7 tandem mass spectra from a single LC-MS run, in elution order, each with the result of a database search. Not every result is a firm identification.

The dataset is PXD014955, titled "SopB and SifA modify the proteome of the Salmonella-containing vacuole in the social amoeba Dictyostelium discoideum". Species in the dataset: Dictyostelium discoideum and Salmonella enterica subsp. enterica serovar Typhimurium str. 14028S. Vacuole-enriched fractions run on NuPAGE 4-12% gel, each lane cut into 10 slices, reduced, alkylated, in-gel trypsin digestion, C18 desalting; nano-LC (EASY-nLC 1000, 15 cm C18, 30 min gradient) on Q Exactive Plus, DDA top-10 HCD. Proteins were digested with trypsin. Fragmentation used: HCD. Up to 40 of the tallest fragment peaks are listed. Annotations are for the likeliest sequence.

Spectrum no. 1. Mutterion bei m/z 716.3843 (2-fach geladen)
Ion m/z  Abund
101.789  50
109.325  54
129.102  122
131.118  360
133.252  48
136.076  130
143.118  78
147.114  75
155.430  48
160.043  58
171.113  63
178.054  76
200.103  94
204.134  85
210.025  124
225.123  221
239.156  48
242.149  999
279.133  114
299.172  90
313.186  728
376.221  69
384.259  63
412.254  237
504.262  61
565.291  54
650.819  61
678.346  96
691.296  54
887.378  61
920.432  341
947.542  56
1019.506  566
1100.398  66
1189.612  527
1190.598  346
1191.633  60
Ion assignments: 242.15 [b2]; 313.19 [b3]; 1019.51 [y9]; 1189.61 [y11]; 920.43 [y8]; 412.25 [b4]; 225.12 [b2-NH3]; 129.10 [y1-H2O]; 678.35 [y6]; 200.10 [int(QA)]; 299.17 [int(QAV)]; 143.12 [int(AV-CO)]; 147.11 [y1]; 376.22 [y3]; 384.26 [a4]; 171.11 [int(AV)]; 650.82 [y12-NH3²⁺]
Candidate: IQAVVNQNSTTQK with an M+1 precursor [firm, 99%]
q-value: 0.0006
Neutral mass: 1430.754 Da (M+1 peak)
Order not shown by the fragments: I1-Q2, N6-Q7, N8-T10, T11-Q12

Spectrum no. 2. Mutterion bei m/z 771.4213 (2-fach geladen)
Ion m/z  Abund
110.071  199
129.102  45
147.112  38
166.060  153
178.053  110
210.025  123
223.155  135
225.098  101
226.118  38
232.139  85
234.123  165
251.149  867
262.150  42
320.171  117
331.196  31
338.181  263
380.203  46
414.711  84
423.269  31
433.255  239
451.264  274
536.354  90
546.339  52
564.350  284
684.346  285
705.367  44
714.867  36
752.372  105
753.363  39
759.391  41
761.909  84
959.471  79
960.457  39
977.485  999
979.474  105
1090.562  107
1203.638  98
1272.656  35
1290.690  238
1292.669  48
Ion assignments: 977.49 [y9]; 251.15 [b2]; 564.35 [b5]; 451.26 [b4]; 338.18 [b3]; 433.26 [b4-H2O]; 1290.69 [y12]; 110.07 [immonium H]; 223.16 [a2]; 320.17 [b3-H2O]; 1090.56 [y10]; 752.37 [y7]; 225.10 [int(HS)]; 1203.64 [y11]; 536.35 [a5]; 761.91 [parent-H2O²⁺]; 959.47 [y9-H2O]; 546.34 [b5-H2O]; 129.10 [y1-H2O]; 705.37 [y13-H2O²⁺]; 960.46 [y9-NH3]; 147.11 [y1]; 226.12 [int(PQ)]; 1272.66 [y12-H2O]; 423.27 [a4]
Candidate: LHSLIPQSQTTSTK with an M+1 precursor [good, 90%]
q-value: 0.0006
Neutral mass: 1540.828 Da (M+1 peak)
Order not shown by the fragments: L1-H2, P6-Q7, S8-T13

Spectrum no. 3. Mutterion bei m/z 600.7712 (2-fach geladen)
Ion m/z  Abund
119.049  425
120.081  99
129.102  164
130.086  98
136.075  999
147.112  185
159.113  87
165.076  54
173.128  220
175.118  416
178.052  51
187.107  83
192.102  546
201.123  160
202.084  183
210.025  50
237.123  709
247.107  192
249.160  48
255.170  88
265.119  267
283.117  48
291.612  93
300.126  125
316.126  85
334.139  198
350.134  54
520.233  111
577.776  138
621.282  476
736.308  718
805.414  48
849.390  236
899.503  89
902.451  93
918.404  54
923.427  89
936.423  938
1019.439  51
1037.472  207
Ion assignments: 136.08 [immonium Y]; 936.42 [y8]; 736.31 [y6]; 237.12 [a2]; 621.28 [y5]; 175.12 [y1]; 265.12 [b2]; 849.39 [y7]; 173.13 [int(SI-CO)]; 1037.47 [y9]; 334.14 [b3-H2O]; 247.11 [b2-H2O]; 201.12 [int(SI)]; 520.23 [y4]
Candidate: YTSIDTSE(me)DR [good, 85%]
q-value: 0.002
Neutral mass: 1199.528 Da
Order not shown by the fragments: S7-D9

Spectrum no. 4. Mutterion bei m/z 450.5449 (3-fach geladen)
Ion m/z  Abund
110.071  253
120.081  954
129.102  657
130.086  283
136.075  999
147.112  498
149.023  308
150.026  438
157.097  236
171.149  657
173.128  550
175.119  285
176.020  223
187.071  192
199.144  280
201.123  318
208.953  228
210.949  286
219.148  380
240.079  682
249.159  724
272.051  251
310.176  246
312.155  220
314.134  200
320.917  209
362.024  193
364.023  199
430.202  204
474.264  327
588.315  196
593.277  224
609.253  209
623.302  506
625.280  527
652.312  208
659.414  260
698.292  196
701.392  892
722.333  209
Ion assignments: 120.08 [immonium F]; 129.10 [a2]; 625.28 [y11²⁺]; 147.11 [y1]; 130.09 [y1-NH3]; 110.07 [immonium H]; 157.10 [b2]; 593.28 [y11-CH4SO²⁺]; 609.25 [y5]; 722.33 [y6]; 430.20 [y7²⁺]
Candidate: VGEFGHLDAM(ox)EK with an M+1 precursor [firm, 99%]
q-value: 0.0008
Neutral mass: 1348.613 Da (M+1 peak)
Order not shown by the fragments: E3-G5, D8-E11

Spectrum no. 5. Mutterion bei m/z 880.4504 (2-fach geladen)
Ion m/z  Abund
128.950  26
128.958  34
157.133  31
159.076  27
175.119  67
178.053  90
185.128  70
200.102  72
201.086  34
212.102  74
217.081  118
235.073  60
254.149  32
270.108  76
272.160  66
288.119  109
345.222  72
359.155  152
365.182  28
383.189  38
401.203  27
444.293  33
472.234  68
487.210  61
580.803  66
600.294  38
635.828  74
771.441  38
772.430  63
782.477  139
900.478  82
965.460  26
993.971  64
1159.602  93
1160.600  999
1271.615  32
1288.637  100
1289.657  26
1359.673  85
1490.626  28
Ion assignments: 1160.60 [y10]; 359.16 [int(ASEA)]; 217.08 [int(SE)]; 288.12 [int(ASE)]; 900.48 [y8]; 270.11 [int(ASE-H2O)]; 200.10 [int(AQ)]; 345.22 [y3]; 185.13 [b2]; 472.23 [b5]; 175.12 [y1]; 272.16 [b3]; 580.80 [y10²⁺]; 772.43 [y7]; 383.19 [b4-H2O]; 600.29 [b6]; 201.09 [int(EA)]; 444.29 [y4]; 1271.62 [y11-NH3]; 254.15 [b3-H2O]; 157.13 [a2]; 401.20 [b4]; 159.08 [int(AS)]
Candidate: IASEAQPYQAQ(deam)QVGIR [tentative, 40%] / IASEAQPYQAQQ(deam)VGIR [tentative, 40%] / IASEAQPYQ(deam)AQQVGIR [speculative, 15%]
The peaks do not settle the modification site.
Neutral mass: 1758.886 Da

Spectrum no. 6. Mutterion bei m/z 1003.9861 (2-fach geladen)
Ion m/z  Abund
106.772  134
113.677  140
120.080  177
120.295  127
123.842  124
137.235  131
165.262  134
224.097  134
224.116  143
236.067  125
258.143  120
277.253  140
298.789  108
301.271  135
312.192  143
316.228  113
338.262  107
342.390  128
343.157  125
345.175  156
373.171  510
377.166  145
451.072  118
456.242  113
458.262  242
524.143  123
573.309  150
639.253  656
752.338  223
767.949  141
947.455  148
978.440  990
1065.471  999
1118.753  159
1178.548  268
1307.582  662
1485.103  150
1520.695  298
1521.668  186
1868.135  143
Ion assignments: 1065.47 [y9]; 978.44 [y8]; 1307.58 [y11]; 639.25 [y5]; 373.17 [b4]; 1520.70 [y14]; 1178.55 [y10]; 752.34 [y6]; 120.08 [immonium F]; 345.18 [a4]; 377.17 [y3]; 343.16 [int(GGVE)]; 258.14 [int(SGI)]
Candidate: IDSGIGGVEISPELFDDDK with an M+1 precursor [firm, 99%]
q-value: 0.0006
Neutral mass: 2005.958 Da (M+1 peak)
Order not shown by the fragments: I1-G4, G6-V8, P12-E13, F15-D16, D17-K19

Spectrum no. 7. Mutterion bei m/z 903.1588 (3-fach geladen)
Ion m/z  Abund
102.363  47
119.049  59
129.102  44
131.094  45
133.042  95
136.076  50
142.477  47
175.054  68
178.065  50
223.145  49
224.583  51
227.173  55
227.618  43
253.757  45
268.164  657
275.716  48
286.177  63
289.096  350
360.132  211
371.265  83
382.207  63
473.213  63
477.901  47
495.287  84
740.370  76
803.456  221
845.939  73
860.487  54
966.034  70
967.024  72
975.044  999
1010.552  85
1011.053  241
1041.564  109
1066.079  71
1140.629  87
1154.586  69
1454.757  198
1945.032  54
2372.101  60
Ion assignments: 975.04 [y19²⁺]; 268.16 [b3-H2O]; 289.10 [int(C(cam)Q)]; 1011.05 [y20²⁺ isotope]; 803.46 [y7]; 360.13 [int(C(cam)QA)]; 1041.56 [y9]; 133.04 [immonium C(cam)]; 1140.63 [y10]; 1010.55 [y20²⁺]; 495.29 [int(PGGGLI)]; 740.37 [b7-H2O]; 1066.08 [y21-NH3²⁺]; 966.03 [y19-H2O²⁺]; 1154.59 [y22²⁺]; 382.21 [int(PGGGL)]; 286.18 [b3]; 473.21 [int(IC(cam)QA)]; 227.17 [int(LI)]; 860.49 [y16-H2O²⁺]; 129.10 [y1-H2O]
Candidate: ATLIC(cam)QAPGGGLITNVVHTPEIGFIK with an M+1 precursor [tentative, 60%]
Neutral mass: 2706.455 Da (M+1 peak)